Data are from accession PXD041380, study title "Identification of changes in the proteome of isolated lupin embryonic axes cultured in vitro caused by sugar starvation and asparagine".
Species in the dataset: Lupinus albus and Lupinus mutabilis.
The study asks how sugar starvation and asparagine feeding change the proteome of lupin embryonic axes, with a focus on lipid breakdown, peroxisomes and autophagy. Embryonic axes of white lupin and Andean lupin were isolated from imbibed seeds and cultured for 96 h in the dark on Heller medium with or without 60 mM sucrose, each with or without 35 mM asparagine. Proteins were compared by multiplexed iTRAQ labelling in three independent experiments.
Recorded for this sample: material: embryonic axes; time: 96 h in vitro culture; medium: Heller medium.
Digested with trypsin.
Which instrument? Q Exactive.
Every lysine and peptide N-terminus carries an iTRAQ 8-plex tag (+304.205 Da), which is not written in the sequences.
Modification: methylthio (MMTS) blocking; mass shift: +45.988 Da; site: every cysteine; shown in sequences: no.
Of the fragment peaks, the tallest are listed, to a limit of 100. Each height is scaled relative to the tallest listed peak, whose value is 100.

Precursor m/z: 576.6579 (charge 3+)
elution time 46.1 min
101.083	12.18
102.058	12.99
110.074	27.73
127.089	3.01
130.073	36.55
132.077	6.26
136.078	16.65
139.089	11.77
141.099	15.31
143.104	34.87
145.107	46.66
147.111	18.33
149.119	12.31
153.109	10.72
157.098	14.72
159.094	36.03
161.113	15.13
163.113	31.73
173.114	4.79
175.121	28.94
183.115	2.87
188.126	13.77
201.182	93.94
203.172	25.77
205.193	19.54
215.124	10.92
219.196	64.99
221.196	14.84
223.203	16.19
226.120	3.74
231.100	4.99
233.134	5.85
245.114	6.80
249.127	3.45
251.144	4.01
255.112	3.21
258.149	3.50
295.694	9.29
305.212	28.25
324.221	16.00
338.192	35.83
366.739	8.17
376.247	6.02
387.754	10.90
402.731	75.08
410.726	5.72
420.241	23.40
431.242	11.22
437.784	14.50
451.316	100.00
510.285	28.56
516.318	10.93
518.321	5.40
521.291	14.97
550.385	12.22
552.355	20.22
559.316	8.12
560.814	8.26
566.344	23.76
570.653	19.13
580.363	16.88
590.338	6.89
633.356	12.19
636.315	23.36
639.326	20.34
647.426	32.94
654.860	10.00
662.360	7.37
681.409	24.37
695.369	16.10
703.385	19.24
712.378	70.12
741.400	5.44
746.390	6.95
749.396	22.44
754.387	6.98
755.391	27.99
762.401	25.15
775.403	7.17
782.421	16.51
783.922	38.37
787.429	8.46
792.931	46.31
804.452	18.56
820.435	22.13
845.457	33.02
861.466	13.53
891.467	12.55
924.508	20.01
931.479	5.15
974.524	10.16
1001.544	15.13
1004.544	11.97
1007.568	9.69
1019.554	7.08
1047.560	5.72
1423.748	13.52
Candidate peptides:
* DRLDGWTEK	firm
Modifications: only the fixed ones
Calculated monoisotopic mass: 1726.9464 Da
Precursor mass error: +3.2 ppm
Fragment annotation: 159.09 -> immonium W | 305.21 -> tag ion | 402.73 -> b4(2+) | 420.24 -> b1 | 431.24 -> b5(2+) | 451.32 -> y1 | 559.32 -> b2-17 | 570.65 -> prec-18(3+) | 580.36 -> y2 | 639.33 -> b8(2+) | 654.86 -> y8(2+) | 681.41 -> y3 | 787.43 -> b4-17 | 804.45 -> b4 | 861.47 -> b5 | 924.51 -> y5 | 1019.55 -> a6 | 1047.56 -> b6